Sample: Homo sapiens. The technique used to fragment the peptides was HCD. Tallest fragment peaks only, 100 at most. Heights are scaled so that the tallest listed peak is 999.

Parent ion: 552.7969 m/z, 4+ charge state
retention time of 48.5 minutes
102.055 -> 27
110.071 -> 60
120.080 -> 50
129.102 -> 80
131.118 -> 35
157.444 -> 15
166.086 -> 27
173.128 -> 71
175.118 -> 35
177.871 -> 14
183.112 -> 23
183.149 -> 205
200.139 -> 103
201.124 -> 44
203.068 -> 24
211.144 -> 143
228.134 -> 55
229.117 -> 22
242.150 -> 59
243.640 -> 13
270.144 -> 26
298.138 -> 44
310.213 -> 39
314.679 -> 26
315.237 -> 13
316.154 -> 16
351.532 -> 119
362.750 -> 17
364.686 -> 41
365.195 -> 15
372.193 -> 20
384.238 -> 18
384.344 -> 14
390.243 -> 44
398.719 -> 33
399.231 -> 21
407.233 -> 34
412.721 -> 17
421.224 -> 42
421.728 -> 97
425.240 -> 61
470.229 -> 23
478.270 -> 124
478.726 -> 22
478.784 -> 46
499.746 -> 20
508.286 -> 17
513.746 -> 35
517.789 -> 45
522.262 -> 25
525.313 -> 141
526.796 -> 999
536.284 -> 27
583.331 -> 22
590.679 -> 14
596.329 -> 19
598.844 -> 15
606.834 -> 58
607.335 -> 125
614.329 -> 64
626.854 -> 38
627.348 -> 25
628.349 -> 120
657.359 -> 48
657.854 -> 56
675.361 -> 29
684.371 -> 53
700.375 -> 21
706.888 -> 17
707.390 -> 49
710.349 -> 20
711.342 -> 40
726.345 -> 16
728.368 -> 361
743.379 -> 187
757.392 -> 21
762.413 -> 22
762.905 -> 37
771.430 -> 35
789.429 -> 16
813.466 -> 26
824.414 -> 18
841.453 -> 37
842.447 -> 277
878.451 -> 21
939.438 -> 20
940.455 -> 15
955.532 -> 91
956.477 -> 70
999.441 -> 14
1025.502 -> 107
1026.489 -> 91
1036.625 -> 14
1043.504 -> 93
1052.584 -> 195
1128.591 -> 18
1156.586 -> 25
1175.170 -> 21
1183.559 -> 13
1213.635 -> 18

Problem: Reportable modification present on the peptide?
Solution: No, none to report.

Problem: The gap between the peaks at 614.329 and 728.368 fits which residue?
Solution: The step is 114.039; asparagine (N) has residue mass 114.043 and matches it.

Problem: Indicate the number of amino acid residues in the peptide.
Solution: A total of 19 residues.

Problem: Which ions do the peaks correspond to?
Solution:
| m/z | ion |
|---|---|
| 175.12 | y1 |
| 390.24 | y3 |
| 628.35 | y5 |
| 314.68 | y5++ |
| 743.38 | y6 |
| 372.19 | y6++ |
| 842.45 | y7 |
| 421.73 | y7++ |
| 955.53 | y8 |
| 478.27 | y8++ |
| 1052.58 | y9 |
| 526.80 | y9++ |
| 351.53 | y9+++ |
| 583.33 | y10++ |
| 626.85 | y11++ |
| 684.37 | y12++ |
| 228.13 | b2 |
| 384.24 | b3 |
| 614.33 | b5 |
| 728.37 | b6 |
| 364.69 | b6++ |
| 841.45 | b7 |
| 421.22 | b7++ |
| 956.48 | b8 |
| 1043.50 | b9 |
| 522.26 | b9++ |
| 1156.59 | b10 |
| 726.35 | y6-NH3 |
| 517.79 | y9-H2O++ |
| 710.35 | b6-H2O |
| 711.34 | b6-NH3 |
| 412.72 | b7-NH3++ |
| 470.23 | b8-NH3++ |
| 1025.50 | b9-H2O |
| 1026.49 | b9-NH3 |
| 513.75 | b9-NH3++ |
| 675.36 | b12-NH3++ |
| 200.14 | a2 |
| 700.38 | a6 |
| 173.13 | internal-SL-CO |
| 183.11 | internal-SL-H2O |
| 183.15 | internal-LP-CO |
| 201.12 | internal-SL |
| 203.07 | internal-DS |
| 211.14 | internal-LP |
| 229.12 | internal-LD |
| 310.21 | internal-PLV |
| 425.24 | internal-PLVD |
| 102.06 | Imm-E |
| 110.07 | Imm-H |

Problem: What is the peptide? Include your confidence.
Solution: NLRETNLDSLPLVDTHSKR
Assignment confidence: 99%

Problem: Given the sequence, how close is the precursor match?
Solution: The m/z should be 552.7987 in theory, so the error is -3.3 ppm.

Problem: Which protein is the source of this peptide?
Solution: Vimentin (VIM, P08670), residues 422 to 440.

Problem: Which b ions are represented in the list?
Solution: b2, b3, b5, b6, b7, b8, b9 and b10.